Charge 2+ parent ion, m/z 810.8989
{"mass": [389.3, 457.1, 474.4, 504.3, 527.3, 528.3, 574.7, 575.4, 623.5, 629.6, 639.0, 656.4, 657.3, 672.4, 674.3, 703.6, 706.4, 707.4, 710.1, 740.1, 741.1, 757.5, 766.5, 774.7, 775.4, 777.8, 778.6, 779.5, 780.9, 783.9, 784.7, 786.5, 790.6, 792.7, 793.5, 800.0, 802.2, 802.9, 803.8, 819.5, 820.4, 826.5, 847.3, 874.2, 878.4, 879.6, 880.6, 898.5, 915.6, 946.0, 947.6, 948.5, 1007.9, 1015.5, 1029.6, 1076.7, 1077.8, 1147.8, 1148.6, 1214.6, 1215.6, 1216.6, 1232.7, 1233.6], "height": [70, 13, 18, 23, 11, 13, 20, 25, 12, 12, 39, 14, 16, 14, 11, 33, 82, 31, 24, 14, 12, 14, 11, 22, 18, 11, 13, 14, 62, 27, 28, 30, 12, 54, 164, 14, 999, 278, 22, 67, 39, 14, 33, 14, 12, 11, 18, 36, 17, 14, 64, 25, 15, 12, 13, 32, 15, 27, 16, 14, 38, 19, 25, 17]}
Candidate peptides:
1. QSEEAEKLMADTLR - 99%
Molecular formula: C66H113N19O26S; Precursor mass error: +0.5 ppm; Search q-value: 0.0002; Protein match: Uncharacterized protein (CHLRE_01g001100v5, A0A2K3E4N7); Location: 490-503; Organism: Chlamydomonas reinhardtii; Measured neutral mass: 1619.783 Da
Assigned peaks:
m/z 389.3: y3
m/z 504.3: y4
m/z 575.4: y5
m/z 706.4: y6
m/z 819.5: y7
m/z 947.6: y8
m/z 1076.7: y9
m/z 1147.8: y10
m/z 639.0: y11^2
m/z 703.6: y12^2
m/z 1232.7: b11
m/z 898.5: b8-17
m/z 1215.6: b11-17
m/z 802.2: p-18^2
m/z 707.4: y6 isotope
m/z 820.4: y7 isotope
m/z 948.5: y8 isotope
m/z 1077.8: y9 isotope
m/z 1148.6: y10 isotope
m/z 1216.6: b11-17 isotope
m/z 1233.6: b11 isotope

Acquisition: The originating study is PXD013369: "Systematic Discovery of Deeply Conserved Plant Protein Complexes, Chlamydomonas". Sample species: Chlamydomonas reinhardtii. Experimental condition: run type: fraction series; strain: UTEX 2337 (cell wall-less); material: whole cells; extract: nuclear extract (CelLytic PN kit); method: size exclusion fractionation (BioSep-SEC-s4000), Orbitrap Fusion; fraction: 27. Digested with trypsin. MS2 resolution: low (0.5 m/z tolerance).